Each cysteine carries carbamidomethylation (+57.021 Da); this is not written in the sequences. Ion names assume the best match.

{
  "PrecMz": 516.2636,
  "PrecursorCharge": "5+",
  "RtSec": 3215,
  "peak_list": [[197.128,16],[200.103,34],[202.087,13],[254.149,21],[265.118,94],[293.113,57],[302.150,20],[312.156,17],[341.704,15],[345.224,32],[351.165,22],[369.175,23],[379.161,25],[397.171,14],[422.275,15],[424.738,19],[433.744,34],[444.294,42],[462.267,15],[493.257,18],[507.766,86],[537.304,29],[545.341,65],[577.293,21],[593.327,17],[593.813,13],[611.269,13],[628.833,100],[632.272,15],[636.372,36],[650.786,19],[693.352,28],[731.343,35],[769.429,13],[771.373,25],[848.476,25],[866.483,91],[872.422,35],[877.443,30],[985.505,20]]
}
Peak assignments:
  254.149 b2
  312.156 int PVD
  341.704 y6^2
  345.224 y3
  424.738 y8-H2O^2
  433.744 y8^2
  444.294 y4
  545.341 y5
  650.786 b10^2
  769.429 y7
  848.476 y8-H2O
  866.483 y8
What it could be:
1) K(fo)PVDEYKDCHLAQVPSHTVVAR [less likely]
2) (fo)-KPVDEYKDCHLAQVPSHTVVAR [less likely]
These differ only in where the modification sits.
Observed mass: 2576.282 Da

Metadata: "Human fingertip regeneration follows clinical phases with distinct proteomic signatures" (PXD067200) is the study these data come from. Species: Homo sapiens. Recorded for this sample: material: wound fluid; clinical group: fingertip amputation wound; treatment: silicone finger cap. Protein cleavage by trypsin. The experiment used Q Exactive HF as its mass spectrometer.